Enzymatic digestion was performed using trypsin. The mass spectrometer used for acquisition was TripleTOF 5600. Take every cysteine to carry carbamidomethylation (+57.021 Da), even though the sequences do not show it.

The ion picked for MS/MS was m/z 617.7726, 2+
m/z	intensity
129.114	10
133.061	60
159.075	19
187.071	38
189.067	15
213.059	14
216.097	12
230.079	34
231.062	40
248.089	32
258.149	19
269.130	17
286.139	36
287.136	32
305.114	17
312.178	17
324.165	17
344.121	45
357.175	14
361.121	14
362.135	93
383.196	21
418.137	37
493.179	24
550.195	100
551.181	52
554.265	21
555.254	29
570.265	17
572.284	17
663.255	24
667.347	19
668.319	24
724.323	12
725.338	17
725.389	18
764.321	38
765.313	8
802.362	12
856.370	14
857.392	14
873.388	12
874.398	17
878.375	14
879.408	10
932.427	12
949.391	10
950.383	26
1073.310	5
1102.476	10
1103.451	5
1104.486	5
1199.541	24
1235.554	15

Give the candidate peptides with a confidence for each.
DAVANTLGMGGDN (confident)

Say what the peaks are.
| m/z | ion |
|---|---|
| 133.061 | y1 |
| 248.089 | y2 |
| 305.114 | y3 |
| 362.135 | y4 |
| 493.179 | y5 |
| 550.195 | y6 |
| 764.321 | y8 |
| 878.375 | y9 |
| 949.391 | y10 |
| 187.071 | b2 |
| 286.139 | b3 |
| 357.175 | b4 |
| 1102.476 | b12 |
| 230.079 | y2-18 |
| 231.062 | y2-17 |
| 344.121 | y4-18 |
| 554.265 | b6-18 |
| 667.347 | b7-18 |
| 668.319 | b7-17 |
| 725.338 | b8-17 |
| 159.075 | a2 |
| 258.149 | a3 |
| 216.097 | int. NT |
| 287.136 | int. ANT |
| 361.121 | int. MGGD |

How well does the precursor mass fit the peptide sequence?
Theory gives m/z 617.7721; the error is then +0.9 ppm.

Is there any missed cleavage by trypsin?
No site was missed.

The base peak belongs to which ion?
m/z 550.195 is assigned as y6, that is, the last 6 residues (GMGGDN), charge 1+.

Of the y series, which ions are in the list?
y1, y2, y3, y4, y5, y6, y8, y9 and y10.